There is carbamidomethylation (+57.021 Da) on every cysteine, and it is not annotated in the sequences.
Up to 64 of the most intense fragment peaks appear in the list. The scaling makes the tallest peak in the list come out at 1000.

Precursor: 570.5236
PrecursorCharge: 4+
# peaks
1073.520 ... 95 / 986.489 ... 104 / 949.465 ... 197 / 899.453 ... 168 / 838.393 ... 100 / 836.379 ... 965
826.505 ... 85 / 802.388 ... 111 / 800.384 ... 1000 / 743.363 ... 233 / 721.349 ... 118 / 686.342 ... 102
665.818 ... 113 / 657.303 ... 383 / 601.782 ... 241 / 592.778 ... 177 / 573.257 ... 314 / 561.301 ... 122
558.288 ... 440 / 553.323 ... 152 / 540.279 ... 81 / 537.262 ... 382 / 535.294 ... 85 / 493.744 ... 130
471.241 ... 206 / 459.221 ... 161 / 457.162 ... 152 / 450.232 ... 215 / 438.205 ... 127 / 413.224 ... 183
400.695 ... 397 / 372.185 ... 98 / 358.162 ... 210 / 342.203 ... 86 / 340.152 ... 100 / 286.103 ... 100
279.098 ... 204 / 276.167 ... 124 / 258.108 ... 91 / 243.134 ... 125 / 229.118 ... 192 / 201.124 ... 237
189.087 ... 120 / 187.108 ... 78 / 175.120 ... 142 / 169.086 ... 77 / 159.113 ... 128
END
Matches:
1. KSQDVYDLQESSVGGICHTR | confident, 99%
Elemental formula: C94H151N29O35S
Calculated mass: 2278.0648 Da
Precursor error: +0.2 ppm
Intensity explained: 79%
Backbone bonds with an ion: 16 of 19
Precursor neutral mass: 2278.065 Da
Peak labels: 159.113 is SV-CO internal, 175.120 is y1, 187.108 is SV internal, 201.124 is DL-CO internal, 229.118 is DL internal, 258.108 is QE internal, 276.167 is y2, 279.098 is YD internal, 372.185 is y6(2+), 400.695 is y7(2+), 413.224 is y3, 450.232 is y8(2+), 459.221 is b4, 493.744 is y9(2+), 537.262 is y10(2+), 540.279 is b5-H2O, 558.288 is b5, 573.257 is y4, 592.778 is y11-H2O(2+), 601.782 is y11(2+), 657.303 is y12-NH3(2+), 665.818 is y12(2+), 686.342 is y5, 721.349 is b6, 743.363 is y6, 800.384 is y7, 836.379 is b7, 899.453 is y8, 949.465 is b8, 986.489 is y9, 1073.520 is y10

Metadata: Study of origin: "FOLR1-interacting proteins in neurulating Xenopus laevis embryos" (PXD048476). The origin of the sample is Xenopus laevis. For digestion, trypsin was used. The spectra were recorded on Q Exactive.